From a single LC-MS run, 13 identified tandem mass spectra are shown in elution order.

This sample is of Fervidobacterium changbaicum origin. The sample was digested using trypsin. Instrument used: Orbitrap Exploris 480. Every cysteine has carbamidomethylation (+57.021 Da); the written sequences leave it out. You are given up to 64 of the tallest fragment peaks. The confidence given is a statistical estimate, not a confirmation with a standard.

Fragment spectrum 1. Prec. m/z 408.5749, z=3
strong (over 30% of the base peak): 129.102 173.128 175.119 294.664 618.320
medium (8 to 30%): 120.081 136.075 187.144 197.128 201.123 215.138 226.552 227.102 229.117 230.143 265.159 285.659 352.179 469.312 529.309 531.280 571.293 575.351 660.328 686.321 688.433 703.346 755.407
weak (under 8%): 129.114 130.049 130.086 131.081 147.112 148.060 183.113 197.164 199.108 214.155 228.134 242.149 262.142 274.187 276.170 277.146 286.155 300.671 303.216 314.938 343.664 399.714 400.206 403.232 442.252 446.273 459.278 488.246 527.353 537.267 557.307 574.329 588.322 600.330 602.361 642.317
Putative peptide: KVQIPEPEKR
Confidence: 90%
Mods: none | Bond coverage: 4 of 9 | Observed mass: 1222.703 Da
Ion assignments: [(129.114, "R immonium"), (175.119, "y1"), (265.159, "y4^2"), (303.216, "y2"), (469.312, "b4"), (529.309, "y4"), (755.407, "y6")]

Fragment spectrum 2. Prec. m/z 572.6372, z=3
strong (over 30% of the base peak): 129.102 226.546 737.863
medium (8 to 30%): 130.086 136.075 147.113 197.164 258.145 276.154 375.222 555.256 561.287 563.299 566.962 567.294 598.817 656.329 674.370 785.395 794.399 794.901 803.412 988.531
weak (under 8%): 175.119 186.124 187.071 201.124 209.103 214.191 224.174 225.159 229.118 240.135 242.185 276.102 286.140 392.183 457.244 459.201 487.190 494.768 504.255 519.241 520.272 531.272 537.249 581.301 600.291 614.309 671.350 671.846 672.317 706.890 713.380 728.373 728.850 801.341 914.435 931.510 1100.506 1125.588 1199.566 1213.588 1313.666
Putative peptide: KIYDAHGKEIGEVEK
Confidence: 99%
Mods: none | Bond coverage: 13 of 14 | Observed mass: 1714.890 Da
Ion assignments: [(129.102, "y1-H2O"), (130.086, "y1-NH3"), (136.075, "Y immonium"), (147.113, "y1"), (186.124, "GK internal"), (187.071, "DA internal"), (201.124, "EV-CO internal"), (209.103, "AH internal"), (214.191, "a2"), (224.174, "b2-H2O"), (225.159, "b2-NH3"), (229.118, "EV internal"), (242.185, "b2"), (258.145, "y2-H2O"), (276.154, "y2"), (286.140, "GEV internal"), (375.222, "y3"), (392.183, "IYD internal"), (457.244, "b8^2"), (487.190, "YDAH internal"), (494.768, "y9^2"), (520.272, "b4"), (561.287, "y5"), (563.299, "y10^2"), (566.962, "p-NH3^3"), (567.294, "p-NH3^3 iso1"), (598.817, "y11^2"), (656.329, "y12^2"), (671.350, "b12^2"), (671.846, "b12^2 iso1"), (674.370, "y6"), (728.373, "b6"), (728.850, "y13-H2O^2"), (737.863, "y13^2"), (785.395, "b7"), (794.399, "y14^2"), (794.901, "y14^2 iso1"), (803.412, "y7"), (931.510, "y8"), (988.531, "y9"), (1125.588, "y10")]

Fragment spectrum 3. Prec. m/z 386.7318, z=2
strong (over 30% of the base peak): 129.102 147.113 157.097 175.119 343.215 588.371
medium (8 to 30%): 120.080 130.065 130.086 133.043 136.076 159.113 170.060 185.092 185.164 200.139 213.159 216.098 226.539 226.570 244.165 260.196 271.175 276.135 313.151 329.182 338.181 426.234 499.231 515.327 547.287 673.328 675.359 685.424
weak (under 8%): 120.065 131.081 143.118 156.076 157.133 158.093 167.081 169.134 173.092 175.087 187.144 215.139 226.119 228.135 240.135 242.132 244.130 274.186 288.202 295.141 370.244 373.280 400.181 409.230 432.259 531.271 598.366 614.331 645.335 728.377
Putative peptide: SPSQLIK
Confidence: 95%
Mods: none | Bond coverage: 5 of 6 | Observed mass: 771.449 Da
Ion assignments: [(129.102, "y1-H2O"), (130.086, "y1-NH3"), (147.113, "y1"), (157.097, "a2"), (167.081, "b2-H2O"), (185.092, "b2"), (244.130, "a3"), (260.196, "y2"), (295.141, "PSQ-H2O internal"), (313.151, "PSQ internal"), (329.182, "SQL internal"), (343.215, "y6^2"), (373.280, "y3"), (400.181, "b4"), (426.234, "PSQL internal"), (588.371, "y5"), (685.424, "y6")]

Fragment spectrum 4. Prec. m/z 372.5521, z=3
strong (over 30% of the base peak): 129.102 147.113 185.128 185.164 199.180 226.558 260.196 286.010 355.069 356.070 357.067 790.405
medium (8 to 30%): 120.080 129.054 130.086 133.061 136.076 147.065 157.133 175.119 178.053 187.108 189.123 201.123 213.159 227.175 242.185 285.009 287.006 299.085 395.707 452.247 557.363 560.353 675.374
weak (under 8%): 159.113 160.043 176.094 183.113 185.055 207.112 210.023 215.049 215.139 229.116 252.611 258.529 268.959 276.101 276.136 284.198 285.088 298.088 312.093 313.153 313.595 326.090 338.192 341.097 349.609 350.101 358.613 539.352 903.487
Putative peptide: VLLDDGTVKR
Confidence: 90%
Mods: none | Bond coverage: 5 of 9 | Observed mass: 1114.634 Da
Ion assignments: [(175.119, "y1"), (185.164, "a2"), (213.159, "b2"), (338.192, "y6^2"), (395.707, "y7^2"), (452.247, "y8^2"), (560.353, "y5"), (675.374, "y6"), (790.405, "y7"), (903.487, "y8")]

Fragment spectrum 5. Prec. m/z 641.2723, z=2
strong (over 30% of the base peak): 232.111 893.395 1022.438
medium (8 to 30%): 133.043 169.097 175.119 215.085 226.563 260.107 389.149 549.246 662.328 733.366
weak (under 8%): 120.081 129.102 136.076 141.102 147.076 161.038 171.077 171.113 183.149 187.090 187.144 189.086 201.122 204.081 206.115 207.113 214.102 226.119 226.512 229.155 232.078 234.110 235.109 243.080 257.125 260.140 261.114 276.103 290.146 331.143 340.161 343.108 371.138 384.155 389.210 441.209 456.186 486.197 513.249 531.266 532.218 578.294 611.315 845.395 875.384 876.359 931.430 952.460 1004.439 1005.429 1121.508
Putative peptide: CVECAICVDR
Confidence: 99%
Mods: only the fixed ones | Bond coverage: 8 of 9 | Observed mass: 1280.530 Da
Ion assignments: [(133.043, "a1"), (175.119, "y1"), (232.111, "a2"), (260.107, "b2"), (290.146, "y2"), (371.138, "b3-H2O"), (389.149, "b3"), (532.218, "y4-NH3"), (549.246, "y4"), (662.328, "y5"), (733.366, "y6"), (875.384, "y7-H2O"), (893.395, "y7"), (1022.438, "y8"), (1121.508, "y9")]

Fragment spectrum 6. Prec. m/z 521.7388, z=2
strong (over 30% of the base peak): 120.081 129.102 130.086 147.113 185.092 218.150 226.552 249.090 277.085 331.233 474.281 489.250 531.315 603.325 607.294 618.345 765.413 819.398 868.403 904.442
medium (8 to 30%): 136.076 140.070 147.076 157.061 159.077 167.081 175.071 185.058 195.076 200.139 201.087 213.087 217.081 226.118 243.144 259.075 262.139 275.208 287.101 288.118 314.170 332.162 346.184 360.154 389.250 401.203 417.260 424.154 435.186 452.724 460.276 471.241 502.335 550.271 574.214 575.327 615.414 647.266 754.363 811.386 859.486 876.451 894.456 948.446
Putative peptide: SSGGFGGFGGGR
Confidence: 99%
Mods: none | Bond coverage: 6 of 11 | Observed mass: 1041.463 Da
Ion assignments: [(120.081, "F immonium"), (147.076, "a2"), (157.061, "b2-H2O"), (175.071, "b2"), (346.184, "y4"), (550.271, "y6"), (607.294, "y7"), (754.363, "y8"), (811.386, "y9"), (868.403, "y10")]
Apparently also in the isolation window: RIFGETDELINKK (3+), giving y1 147.113, y2 275.208, y3 389.250, b3 417.260, b4 474.281, y4 502.335, b5 603.325, y5 615.414, b7 819.398, y7 859.486, b8 948.446

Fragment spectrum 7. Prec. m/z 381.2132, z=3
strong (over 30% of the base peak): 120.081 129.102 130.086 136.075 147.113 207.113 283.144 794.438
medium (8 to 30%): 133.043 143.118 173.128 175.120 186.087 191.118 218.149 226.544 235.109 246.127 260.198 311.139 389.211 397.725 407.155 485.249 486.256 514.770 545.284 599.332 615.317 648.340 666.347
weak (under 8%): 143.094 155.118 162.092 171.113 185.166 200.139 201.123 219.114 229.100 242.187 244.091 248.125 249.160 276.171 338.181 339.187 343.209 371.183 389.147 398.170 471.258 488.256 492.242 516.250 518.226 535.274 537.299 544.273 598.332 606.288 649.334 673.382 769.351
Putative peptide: ISFKENYLK
Confidence: 99%
Mods: none | Bond coverage: 7 of 8 | Observed mass: 1140.618 Da
Ion assignments: [(120.081, "F immonium"), (129.102, "y1-H2O"), (130.086, "y1-NH3"), (136.075, "Y immonium"), (147.113, "y1"), (173.128, "a2"), (201.123, "b2"), (242.187, "y2-H2O"), (260.198, "y2"), (389.147, "ENY-H2O internal"), (389.211, "y6-NH3^2"), (397.725, "y6^2"), (407.155, "ENY internal"), (471.258, "y7^2"), (492.242, "SFKE internal"), (514.770, "y8^2"), (537.299, "y4"), (648.340, "y5-H2O"), (666.347, "y5"), (794.438, "y6")]

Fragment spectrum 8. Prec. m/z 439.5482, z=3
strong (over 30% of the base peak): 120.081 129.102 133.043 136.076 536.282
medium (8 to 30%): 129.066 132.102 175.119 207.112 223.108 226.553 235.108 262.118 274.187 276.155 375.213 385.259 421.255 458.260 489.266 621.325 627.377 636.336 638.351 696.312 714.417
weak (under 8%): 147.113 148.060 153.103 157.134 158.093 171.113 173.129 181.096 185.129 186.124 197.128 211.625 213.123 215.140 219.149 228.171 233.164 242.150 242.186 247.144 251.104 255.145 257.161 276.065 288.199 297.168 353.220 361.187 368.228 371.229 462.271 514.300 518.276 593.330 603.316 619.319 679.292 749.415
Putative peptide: KLESYCDFVR
Confidence: 99%
Mods: only the fixed ones | Bond coverage: 8 of 9 | Observed mass: 1315.623 Da
Ion assignments: [(120.081, "F immonium"), (133.043, "C(cam) immonium"), (136.076, "Y immonium"), (158.093, "y1-NH3"), (175.119, "y1"), (219.149, "FV-CO internal"), (223.108, "SY-CO internal"), (242.186, "b2"), (247.144, "FV internal"), (251.104, "SY internal"), (257.161, "y2-NH3"), (274.187, "y2"), (276.065, "CD internal"), (353.220, "b3-H2O"), (371.229, "b3"), (421.255, "y3"), (458.260, "b4"), (518.276, "y4-H2O"), (536.282, "y4"), (593.330, "a5"), (603.316, "b5-H2O"), (621.325, "b5"), (679.292, "y5-NH3"), (696.312, "y5")]

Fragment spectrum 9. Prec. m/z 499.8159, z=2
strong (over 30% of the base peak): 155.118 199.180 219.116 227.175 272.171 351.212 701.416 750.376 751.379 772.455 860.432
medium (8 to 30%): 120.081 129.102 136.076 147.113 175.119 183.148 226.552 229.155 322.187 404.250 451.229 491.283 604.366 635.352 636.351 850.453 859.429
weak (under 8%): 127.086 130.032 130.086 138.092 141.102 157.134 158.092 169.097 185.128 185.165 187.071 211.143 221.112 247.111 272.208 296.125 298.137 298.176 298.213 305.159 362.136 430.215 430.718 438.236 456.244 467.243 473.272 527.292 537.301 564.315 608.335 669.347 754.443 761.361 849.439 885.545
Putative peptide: LIAPISGTVK
Confidence: 99%
Mods: none | Bond coverage: 7 of 9 | Observed mass: 997.617 Da
Ion assignments: [(129.102, "y1-H2O"), (130.086, "y1-NH3"), (147.113, "y1"), (199.180, "a2"), (227.175, "b2"), (229.155, "y2-NH3"), (298.176, "PIS internal"), (298.213, "b3"), (351.212, "y7^2"), (404.250, "y4"), (456.244, "PISGT internal"), (473.272, "y5-H2O"), (491.283, "y5"), (604.366, "y6"), (701.416, "y7"), (754.443, "y8-H2O"), (772.455, "y8"), (885.545, "y9")]
Apparently also in the isolation window: M[Oxidation]VDAIEFR (2+), giving y1 175.119, b2 247.111, y2 322.187, b3 362.136, y3 451.229, y4 564.315, y5 635.352, y6 750.376

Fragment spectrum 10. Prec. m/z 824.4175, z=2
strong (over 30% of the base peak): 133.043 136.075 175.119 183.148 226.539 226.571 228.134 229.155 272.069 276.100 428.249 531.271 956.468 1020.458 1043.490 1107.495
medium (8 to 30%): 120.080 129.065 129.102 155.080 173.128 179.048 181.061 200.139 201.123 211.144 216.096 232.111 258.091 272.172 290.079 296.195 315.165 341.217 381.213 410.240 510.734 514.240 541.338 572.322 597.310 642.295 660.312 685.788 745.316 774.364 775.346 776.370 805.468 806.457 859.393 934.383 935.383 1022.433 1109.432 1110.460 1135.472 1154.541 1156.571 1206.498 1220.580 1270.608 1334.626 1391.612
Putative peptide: LSINLSPM[Oxidation]GSENLEK
Confidence: 90%
Mods: oxidation on M8 | Bond coverage: 6 of 14 | Observed mass: 1646.820 Da
Ion assignments: [(129.102, "y1-H2O"), (173.128, "a2"), (201.123, "b2"), (296.195, "b3-H2O"), (315.165, "SIN internal"), (341.217, "INL internal"), (410.240, "b4-H2O"), (428.249, "b4"), (510.734, "y9^2"), (541.338, "b5"), (776.370, "y7"), (956.468, "y9-CH4SO"), (1020.458, "y9"), (1107.495, "y10"), (1220.580, "y11"), (1334.626, "y12")]

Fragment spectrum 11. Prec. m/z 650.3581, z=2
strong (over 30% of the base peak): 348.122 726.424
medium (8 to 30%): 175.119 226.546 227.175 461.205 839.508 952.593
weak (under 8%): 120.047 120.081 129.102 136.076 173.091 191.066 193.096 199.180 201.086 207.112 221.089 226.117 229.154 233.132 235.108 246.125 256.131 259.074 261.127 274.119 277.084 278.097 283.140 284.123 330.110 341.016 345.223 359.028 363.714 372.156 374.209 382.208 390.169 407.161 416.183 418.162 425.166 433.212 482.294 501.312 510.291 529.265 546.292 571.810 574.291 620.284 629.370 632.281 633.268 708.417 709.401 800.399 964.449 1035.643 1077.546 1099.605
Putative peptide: AEM[Oxidation]LLPQGVGLR
Confidence: 99%
Mods: oxidation on M3 | Bond coverage: 8 of 11 | Observed mass: 1298.702 Da
Ion assignments: [(173.091, "a2"), (175.119, "y1"), (199.180, "LL-CO internal"), (201.086, "b2"), (226.117, "PQ internal"), (227.175, "LL internal"), (233.132, "M[Oxidation]L-CO internal"), (259.074, "EM[Oxidation]-H2O internal"), (261.127, "M[Oxidation]L internal"), (277.084, "EM[Oxidation] internal"), (283.140, "PQG internal"), (284.123, "b3-CH4SO"), (330.110, "b3-H2O"), (345.223, "y3"), (348.122, "b3"), (363.714, "y7^2"), (372.156, "EM[Oxidation]L-H2O internal"), (374.209, "M[Oxidation]LL internal"), (382.208, "PQGV internal"), (390.169, "EM[Oxidation]L internal"), (433.212, "a4"), (461.205, "b4"), (501.312, "y5"), (510.291, "b5-CH4SO"), (546.292, "a5"), (574.291, "b5"), (629.370, "y6"), (709.401, "y7-NH3"), (726.424, "y7"), (839.508, "y8"), (952.593, "y9")]

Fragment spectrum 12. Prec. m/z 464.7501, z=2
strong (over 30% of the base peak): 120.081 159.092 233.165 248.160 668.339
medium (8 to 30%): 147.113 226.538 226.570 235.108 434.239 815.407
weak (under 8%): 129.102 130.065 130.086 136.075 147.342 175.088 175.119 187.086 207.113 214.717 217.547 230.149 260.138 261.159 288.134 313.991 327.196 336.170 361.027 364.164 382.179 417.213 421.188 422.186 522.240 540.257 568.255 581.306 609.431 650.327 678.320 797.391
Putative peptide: LFSFWTK
Confidence: 99%
Mods: none | Bond coverage: 6 of 6 | Observed mass: 927.486 Da
Ion assignments: [(120.081, "F immonium"), (129.102, "y1-H2O"), (130.086, "y1-NH3"), (147.113, "y1"), (159.092, "W immonium"), (207.113, "FS-CO internal"), (230.149, "y2-H2O"), (233.165, "a2"), (235.108, "FS internal"), (248.160, "y2"), (260.138, "WT-CO internal"), (261.159, "b2"), (288.134, "WT internal"), (417.213, "y3-NH3"), (421.188, "SFW internal"), (434.239, "y3"), (568.255, "FSFW internal"), (581.306, "y4"), (650.327, "y5-H2O"), (668.339, "y5"), (797.391, "y6-H2O"), (815.407, "y6")]

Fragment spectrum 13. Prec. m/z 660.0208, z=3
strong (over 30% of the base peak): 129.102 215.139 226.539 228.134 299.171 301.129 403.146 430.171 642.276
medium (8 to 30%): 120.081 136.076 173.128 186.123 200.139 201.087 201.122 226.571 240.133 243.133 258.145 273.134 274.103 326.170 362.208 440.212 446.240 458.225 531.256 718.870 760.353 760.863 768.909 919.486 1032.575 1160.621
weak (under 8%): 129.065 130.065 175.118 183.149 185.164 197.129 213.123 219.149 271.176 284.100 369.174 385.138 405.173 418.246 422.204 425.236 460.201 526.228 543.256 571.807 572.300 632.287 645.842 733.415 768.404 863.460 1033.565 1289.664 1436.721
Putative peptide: EITVVFEQLGESTEKLR
Confidence: 99%
Mods: none | Bond coverage: 8 of 16 | Observed mass: 1977.041 Da
Ion assignments: [(120.081, "F immonium"), (175.118, "y1"), (200.139, "y3-NH3^2"), (215.139, "a2"), (243.133, "b2"), (271.176, "y2-NH3"), (274.103, "GES internal"), (299.171, "QLG internal"), (326.170, "b3-H2O"), (405.173, "FEQ internal"), (425.236, "b4-H2O"), (571.807, "y10-H2O^2"), (572.300, "y10-NH3^2"), (718.870, "y12^2"), (733.415, "y6"), (768.404, "y13^2"), (768.909, "y13^2 iso1"), (919.486, "y8"), (1160.621, "y10"), (1289.664, "y11"), (1436.721, "y12")]